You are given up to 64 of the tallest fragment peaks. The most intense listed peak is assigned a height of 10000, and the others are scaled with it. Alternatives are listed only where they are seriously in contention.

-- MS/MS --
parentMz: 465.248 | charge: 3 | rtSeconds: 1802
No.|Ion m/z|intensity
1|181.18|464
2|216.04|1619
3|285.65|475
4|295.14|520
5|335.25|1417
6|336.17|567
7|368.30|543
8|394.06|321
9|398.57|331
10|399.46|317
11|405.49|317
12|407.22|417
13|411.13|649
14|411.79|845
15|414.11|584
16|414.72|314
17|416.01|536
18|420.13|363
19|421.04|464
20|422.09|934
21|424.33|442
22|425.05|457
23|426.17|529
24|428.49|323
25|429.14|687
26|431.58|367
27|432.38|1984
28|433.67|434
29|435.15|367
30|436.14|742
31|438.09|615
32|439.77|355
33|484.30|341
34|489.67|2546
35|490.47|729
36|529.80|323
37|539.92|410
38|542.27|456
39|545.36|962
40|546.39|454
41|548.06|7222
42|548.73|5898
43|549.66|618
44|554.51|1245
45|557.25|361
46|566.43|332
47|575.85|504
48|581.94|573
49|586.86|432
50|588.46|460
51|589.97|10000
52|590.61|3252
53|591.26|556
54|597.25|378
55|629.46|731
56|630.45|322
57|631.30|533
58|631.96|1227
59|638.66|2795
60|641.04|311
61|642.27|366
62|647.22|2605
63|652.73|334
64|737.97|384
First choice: TNAENEFVTIKK 0.90
Molecular formula: C61H100N16O21
Calculated monoisotopic mass: 1392.7249 Da
Protein match: Keratin, type II cytoskeletal 1 (KRT1, P04264)
Position in protein: 278-289
Protein's organism: Homo sapiens
Precursor neutral mass: 1392.722 Da
Ion assignments:
y(10)^2+: 589.97
y(11)^2+: 647.22
y(8)^2+: 489.67
b(2): 216.04
y(9)^2+: 554.51
y(9)-H2O^2+: 545.36
y(5): 588.46

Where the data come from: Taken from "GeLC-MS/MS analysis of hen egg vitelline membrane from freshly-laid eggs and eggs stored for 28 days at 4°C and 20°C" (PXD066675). The sample was taken from Gallus gallus. Conditions of this sample: strain: Lohmann Tradition laying hens; material: egg vitelline membrane; time: 28 days storage; treatment: storage at 4 °C. Cleavage enzyme: trypsin. The experiment used LTQ Orbitrap Velos as its mass spectrometer. Fragment masses are of low resolution, good to about 0.5 m/z.